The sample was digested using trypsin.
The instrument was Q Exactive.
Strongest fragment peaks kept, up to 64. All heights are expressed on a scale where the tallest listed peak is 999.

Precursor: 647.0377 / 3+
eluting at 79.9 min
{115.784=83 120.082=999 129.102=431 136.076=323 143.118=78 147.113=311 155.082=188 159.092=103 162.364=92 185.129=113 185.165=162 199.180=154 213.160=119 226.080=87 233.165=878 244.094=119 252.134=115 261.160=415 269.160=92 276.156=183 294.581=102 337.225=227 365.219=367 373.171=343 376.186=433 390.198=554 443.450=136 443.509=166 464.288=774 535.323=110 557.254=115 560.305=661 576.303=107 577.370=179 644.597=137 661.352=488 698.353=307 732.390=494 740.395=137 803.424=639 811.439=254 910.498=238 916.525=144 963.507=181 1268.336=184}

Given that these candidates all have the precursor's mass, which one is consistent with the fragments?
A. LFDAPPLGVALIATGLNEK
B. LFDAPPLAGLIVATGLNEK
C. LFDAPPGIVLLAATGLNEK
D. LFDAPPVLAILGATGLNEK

Select C (LFDAPPGIVLLAATGLNEK). Count of matched b and y ions: 10 for A, 8 for B, 12 for C and 9 for D.

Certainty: 99%
Assignments: 120.082 imm(F); 129.102 y1-H2O; 147.113 y1; 155.082 PG internal; 185.129 LA internal; 185.165 IV-CO internal; 213.160 IV internal; 226.080 NE-H2O internal; 233.165 a2; 244.094 NE internal; 252.134 PPG internal; 261.160 b2; 276.156 y2; 365.219 PPGI internal; 373.171 y3-NH3; 376.186 b3; 390.198 y3; 464.288 PPGIV internal; 560.305 y5; 577.370 PPGIVL internal; 661.352 y6; 698.353 b7; 732.390 y7; 803.424 y8; 811.439 b8; 910.498 b9